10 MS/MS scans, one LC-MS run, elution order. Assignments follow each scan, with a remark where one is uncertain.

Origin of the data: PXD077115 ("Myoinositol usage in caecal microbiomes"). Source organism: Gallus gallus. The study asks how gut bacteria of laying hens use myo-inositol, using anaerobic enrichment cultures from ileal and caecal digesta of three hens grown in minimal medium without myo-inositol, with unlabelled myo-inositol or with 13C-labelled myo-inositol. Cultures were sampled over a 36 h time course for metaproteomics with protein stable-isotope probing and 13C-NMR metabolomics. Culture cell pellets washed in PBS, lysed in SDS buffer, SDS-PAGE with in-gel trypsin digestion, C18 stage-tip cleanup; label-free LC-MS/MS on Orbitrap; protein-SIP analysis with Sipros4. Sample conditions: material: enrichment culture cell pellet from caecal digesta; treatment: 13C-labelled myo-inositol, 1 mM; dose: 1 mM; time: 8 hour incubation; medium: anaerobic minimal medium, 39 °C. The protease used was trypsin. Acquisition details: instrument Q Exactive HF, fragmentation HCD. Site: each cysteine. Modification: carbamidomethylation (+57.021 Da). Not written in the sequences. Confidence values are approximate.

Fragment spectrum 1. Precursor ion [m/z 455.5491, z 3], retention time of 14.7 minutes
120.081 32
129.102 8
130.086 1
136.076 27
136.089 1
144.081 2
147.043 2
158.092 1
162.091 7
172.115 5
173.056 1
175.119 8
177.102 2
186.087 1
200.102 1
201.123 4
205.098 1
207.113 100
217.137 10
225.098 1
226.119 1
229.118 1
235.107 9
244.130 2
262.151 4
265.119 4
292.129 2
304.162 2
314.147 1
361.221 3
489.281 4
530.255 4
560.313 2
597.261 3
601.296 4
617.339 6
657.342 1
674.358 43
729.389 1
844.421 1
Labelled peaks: 175.119 (y1 +R), 304.162 (y2 +E), 530.255 (y4 +PE), 601.296 (y5 +A), 729.389 (y6 +K), 844.421 (y7 +D), 158.092 (y1-NH3), 265.119 (a2), 136.076 (imm(Y))
Putative peptide: YEDIDKAPEER
Match probability: 0.99

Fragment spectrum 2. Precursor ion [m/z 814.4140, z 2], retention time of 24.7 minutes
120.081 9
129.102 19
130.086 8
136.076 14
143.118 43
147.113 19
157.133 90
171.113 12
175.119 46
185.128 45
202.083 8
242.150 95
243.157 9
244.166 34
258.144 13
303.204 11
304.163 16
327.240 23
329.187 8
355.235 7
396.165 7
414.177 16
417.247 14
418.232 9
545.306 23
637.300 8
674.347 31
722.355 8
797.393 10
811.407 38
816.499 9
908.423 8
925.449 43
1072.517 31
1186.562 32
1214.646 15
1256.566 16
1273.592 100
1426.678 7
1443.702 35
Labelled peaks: 175.119 (y1 +R), 304.163 (y2 +E), 417.247 (y3 +I), 545.306 (y4 +Q), 674.347 (y5 +E), 811.407 (y6 +H), 925.449 (y7 +N), 1072.517 (y8 +F), 1186.562 (y9 +N), 1273.592 (y10 +S), 637.300 (y10++), 1443.702 (y12 +GI), 722.355 (y12++), 185.128 (b2 +AI), 242.150 (b3 +G), 355.235 (b4 +I), 908.423 (y7-NH3), 1256.566 (y10-NH3), 1426.678 (y12-NH3), 157.133 (a2), 327.240 (a4), 143.118 (int(IG-CO)), 171.113 (int(IG)), 202.083 (int(SN)), 258.144 (int(GIS)), 120.081 (imm(F))
Putative peptide: AIGISNFNHEQIER
Match probability: 0.99

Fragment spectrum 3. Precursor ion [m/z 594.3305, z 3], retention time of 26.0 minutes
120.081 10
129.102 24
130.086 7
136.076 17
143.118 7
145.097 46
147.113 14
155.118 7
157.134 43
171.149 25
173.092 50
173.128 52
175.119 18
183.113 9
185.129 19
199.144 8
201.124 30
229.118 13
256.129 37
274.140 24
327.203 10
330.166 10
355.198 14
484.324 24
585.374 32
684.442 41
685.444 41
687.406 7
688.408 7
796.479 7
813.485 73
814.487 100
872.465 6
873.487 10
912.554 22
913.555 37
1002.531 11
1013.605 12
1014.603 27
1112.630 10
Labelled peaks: 147.113 (y1 +K), 1112.630 (y11), 199.144 (b2 +VV), 129.102 (y1-H2O), 130.086 (y1-NH3), 171.149 (a2)
Putative peptide: VVDALGNPIDGKGPITSK
Match probability: 0.60
Other possibilities: other (0.40)

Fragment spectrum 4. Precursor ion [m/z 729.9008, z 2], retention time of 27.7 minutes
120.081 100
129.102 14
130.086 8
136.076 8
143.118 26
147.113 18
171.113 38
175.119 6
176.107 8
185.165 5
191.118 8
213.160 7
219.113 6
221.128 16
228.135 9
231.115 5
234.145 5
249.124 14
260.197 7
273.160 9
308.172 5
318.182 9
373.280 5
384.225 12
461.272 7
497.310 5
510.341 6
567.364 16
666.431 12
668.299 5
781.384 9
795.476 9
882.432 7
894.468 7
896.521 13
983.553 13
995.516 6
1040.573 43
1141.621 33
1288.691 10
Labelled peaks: 147.113 (y1 +K), 260.197 (y2 +I), 373.280 (y3 +L), 510.341 (y4 +H), 567.364 (y5 +G), 666.431 (y6 +V), 795.476 (y7 +E), 896.521 (y8 +T), 983.553 (y9 +S), 1040.573 (y10 +G), 1141.621 (y11 +T), 1288.691 (y12 +F), 171.113 (b2 +VA), 318.182 (b3 +F), 129.102 (y1-H2O), 130.086 (y1-NH3), 143.118 (a2), 191.118 (int(AF-CO)), 219.113 (int(AF)), 221.128 (int(FT-CO)), 231.115 (int(FT-H2O)), 249.124 (int(FT)), 308.172 (int(GHL)), 120.081 (imm(F))
Putative peptide: VAFTGSTEVGHLIK
Match probability: 0.99

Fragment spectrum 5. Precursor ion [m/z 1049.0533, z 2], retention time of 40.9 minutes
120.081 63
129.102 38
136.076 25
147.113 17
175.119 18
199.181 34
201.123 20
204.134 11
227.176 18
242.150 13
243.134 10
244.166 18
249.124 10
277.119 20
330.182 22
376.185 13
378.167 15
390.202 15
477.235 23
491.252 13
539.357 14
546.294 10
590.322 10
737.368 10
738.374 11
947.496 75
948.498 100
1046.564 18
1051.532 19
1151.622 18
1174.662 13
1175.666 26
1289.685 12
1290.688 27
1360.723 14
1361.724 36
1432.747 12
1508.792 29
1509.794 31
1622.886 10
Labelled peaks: 175.119 (y1 +R), 947.496 (y8), 1046.564 (y9 +V), 1174.662 (y10 +K), 1289.685 (y11 +D), 1360.723 (y12 +A), 201.123 (b2 +VT), 477.235 (b4 +FE), 590.322 (b5 +L), 330.182 (b3-H2O), 378.167 (int(TFE)), 390.202 (int(FEL)), 491.252 (int(TFEL)), 120.081 (imm(F))
Putative peptide: VTFELFADKVPITAENFR
Match probability: 0.99

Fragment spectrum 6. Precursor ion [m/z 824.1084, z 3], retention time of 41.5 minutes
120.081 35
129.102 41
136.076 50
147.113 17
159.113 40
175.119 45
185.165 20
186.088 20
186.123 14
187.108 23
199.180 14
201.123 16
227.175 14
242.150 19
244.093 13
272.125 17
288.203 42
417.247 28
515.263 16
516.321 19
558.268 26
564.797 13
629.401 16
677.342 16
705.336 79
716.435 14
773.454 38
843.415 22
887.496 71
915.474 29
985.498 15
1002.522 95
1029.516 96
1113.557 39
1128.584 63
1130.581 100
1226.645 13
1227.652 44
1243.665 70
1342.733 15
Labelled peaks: 175.119 (y1 +R), 288.203 (y2 +I), 417.247 (y3 +E), 629.401 (y5 +LV), 716.435 (y6 +S), 773.454 (y7 +G), 887.496 (y8 +N), 1002.522 (y9 +D), 1130.581 (y10 +Q), 1243.665 (y11 +I), 1342.733 (y12 +V), 187.108 (b2 +SV), 558.268 (b5 +YAH), 705.336 (b6 +F), 915.474 (b8 +PI), 1029.516 (b9 +N), 515.263 (b9++), 1128.584 (b10 +V), 564.797 (b10++), 1227.652 (b11 +V), 985.498 (y9-NH3), 1113.557 (y10-NH3), 1226.645 (y11-NH3), 159.113 (a2), 677.342 (a6), 201.123 (int(SL)), 242.150 (int(IQ)), 244.093 (int(QD)), 120.081 (imm(F)), 136.076 (imm(Y))
Putative peptide: SVYAHFPINVVIQDNGSLVEIR
Match probability: 0.99

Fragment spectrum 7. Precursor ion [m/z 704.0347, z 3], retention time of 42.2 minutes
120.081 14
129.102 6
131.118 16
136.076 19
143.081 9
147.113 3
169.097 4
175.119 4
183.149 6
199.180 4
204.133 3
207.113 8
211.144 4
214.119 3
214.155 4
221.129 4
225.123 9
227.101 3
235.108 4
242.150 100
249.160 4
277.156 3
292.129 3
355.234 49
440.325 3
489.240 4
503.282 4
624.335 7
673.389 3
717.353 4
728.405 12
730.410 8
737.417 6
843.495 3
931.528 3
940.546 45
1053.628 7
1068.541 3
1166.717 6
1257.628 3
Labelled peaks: 175.119 (y1 +R), 489.240 (y5), 717.353 (y7 +LD), 1068.541 (y10 +THI), 143.081 (b2 +AA), 214.119 (b3 +A), 120.081 (imm(F))
Putative peptide: AAATFQPELLTHILDGGAER
Match probability: 0.90
Probable second peptide in the scan: LQIIPLGGLGEIGK/2 at m/z 704.43, with 147.113 (y1), 204.133 (y2), 242.150 (b2), 355.234 (b3), 503.282 (y5), 673.389 (y7), 730.410 (y8), 843.495 (y9), 940.546 (y10), 1053.628 (y11), 1166.717 (y12)

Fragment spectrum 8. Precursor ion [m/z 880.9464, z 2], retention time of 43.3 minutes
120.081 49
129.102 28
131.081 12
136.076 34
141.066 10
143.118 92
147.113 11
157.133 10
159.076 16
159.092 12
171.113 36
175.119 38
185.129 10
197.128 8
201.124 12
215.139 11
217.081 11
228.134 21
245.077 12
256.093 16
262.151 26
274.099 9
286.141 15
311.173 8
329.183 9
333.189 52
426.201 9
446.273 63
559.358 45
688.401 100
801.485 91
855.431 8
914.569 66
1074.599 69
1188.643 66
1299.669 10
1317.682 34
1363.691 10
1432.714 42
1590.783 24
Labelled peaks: 175.119 (y1 +R), 262.151 (y2 +S), 333.189 (y3 +A), 446.273 (y4 +L), 559.358 (y5 +I), 688.401 (y6 +E), 801.485 (y7 +I), 914.569 (y8 +L), 1074.599 (y9 +C), 1188.643 (y10 +N), 1317.682 (y11 +E), 1432.714 (y12 +D), 1590.783 (y14 +GT), 171.113 (b2 +GI), 228.134 (b3 +G), 329.183 (b4 +T), 1299.669 (y11-H2O), 311.173 (b4-H2O), 426.201 (b5-H2O), 143.118 (a2), 131.081 (int(GT-CO)), 141.066 (int(GT-H2O)), 157.133 (int(LA-CO)), 159.076 (int(GT)), 185.129 (int(LA)), 217.081 (int(TD)), 245.077 (int(DE))
Putative peptide: GIGTDENCLIEILASR
Match probability: 0.99

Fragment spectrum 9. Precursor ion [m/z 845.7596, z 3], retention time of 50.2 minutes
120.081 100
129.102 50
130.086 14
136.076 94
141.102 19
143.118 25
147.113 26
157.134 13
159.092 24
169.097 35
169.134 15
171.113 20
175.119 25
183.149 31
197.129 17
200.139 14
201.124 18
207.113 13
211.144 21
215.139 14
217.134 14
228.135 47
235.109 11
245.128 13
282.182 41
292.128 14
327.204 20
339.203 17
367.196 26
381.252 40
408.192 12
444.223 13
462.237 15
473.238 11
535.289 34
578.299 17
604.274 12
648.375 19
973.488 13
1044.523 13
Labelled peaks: 147.113 (y1 +K), 604.274 (y4 +YM[+15.9949]F), 228.135 (b2 +VQ), 327.204 (b3 +V), 129.102 (y1-H2O), 130.086 (y1-NH3), 200.139 (a2), 473.238 (int(DPFI)), 120.081 (imm(F)), 136.076 (imm(Y))
Putative peptide: VQVVAINDPFIDLNYMVYM[+15.9949]FK
Match probability: 0.40
Other possibilities: VQVVAINDPFIDLNYM[+15.9949]VYMFK (0.20); other (0.40)
The fragments leave the site open.

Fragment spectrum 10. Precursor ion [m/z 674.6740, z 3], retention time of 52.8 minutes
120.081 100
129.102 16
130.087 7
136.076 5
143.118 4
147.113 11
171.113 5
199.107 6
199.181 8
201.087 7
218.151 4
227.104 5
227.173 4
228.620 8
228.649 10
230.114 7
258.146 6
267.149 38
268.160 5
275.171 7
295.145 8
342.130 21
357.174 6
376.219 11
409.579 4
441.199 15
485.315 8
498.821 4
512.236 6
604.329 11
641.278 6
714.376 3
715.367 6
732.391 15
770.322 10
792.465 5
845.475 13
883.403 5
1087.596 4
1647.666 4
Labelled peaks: 147.113 (y1 +K), 275.171 (y2 +Q), 376.219 (y3 +T), 604.329 (y5 +DI), 732.391 (y6 +Q), 845.475 (y7 +I), 1087.596 (y9 +EL), 295.145 (b2 +FF), 129.102 (y1-H2O), 130.087 (y1-NH3), 258.146 (y2-NH3), 714.376 (y6-H2O), 715.367 (y6-NH3), 267.149 (a2), 143.118 (int(VA-CO)), 171.113 (int(VA)), 199.107 (int(PE-CO)), 199.181 (int(LI-CO)), 201.087 (int(AE)), 227.104 (int(PE)), 227.173 (int(LI)), 230.114 (int(TQ)), 342.130 (int(PED)), 357.174 (int(IQD)), 441.199 (int(PEDV)), 512.236 (int(PEDVA)), 641.278 (int(PEDVAE)), 120.081 (imm(F))
Putative peptide: FFPEDVAEELIQDITQK
Match probability: 0.99